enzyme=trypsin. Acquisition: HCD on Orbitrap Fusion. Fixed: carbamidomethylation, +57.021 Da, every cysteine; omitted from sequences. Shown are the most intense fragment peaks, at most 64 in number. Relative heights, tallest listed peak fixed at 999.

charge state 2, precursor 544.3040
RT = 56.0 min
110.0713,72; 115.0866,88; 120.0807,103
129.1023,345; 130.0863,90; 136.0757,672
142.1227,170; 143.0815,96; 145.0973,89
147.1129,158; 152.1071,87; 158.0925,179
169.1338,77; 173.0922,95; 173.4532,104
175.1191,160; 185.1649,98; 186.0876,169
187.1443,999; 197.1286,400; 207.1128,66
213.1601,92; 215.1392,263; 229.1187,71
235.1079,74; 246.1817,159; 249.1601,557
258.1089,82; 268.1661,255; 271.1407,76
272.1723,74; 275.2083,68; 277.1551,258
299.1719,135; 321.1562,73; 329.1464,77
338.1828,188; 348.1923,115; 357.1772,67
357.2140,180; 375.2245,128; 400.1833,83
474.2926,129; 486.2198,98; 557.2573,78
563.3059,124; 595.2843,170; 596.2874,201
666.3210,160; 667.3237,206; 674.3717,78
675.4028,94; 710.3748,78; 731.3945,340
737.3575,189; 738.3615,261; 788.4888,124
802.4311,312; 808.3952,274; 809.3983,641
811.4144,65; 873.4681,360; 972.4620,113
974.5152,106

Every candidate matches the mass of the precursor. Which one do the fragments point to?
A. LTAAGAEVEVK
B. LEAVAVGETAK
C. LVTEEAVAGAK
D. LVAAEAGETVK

Choice A (LTAAGAEVEVK).

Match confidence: 99%
Peak assignments: y1-H2O at 129.1023; y1-NH3 at 130.0863; y1 at 147.1129; a2 at 187.1443; b2-H2O at 197.1286; b2 at 215.1392; y2 at 246.1817; internal-GAE at 258.1089; b3-H2O at 268.1661; internal-AAGA at 271.1407; internal-AGAE at 329.1464; internal-GAEV at 357.1772; b4 at 357.2140; y3 at 375.2245; y4 at 474.2926; y6 at 674.3717; y7 at 731.3945; y8 at 802.4311; y9 at 873.4681; y10 at 974.5152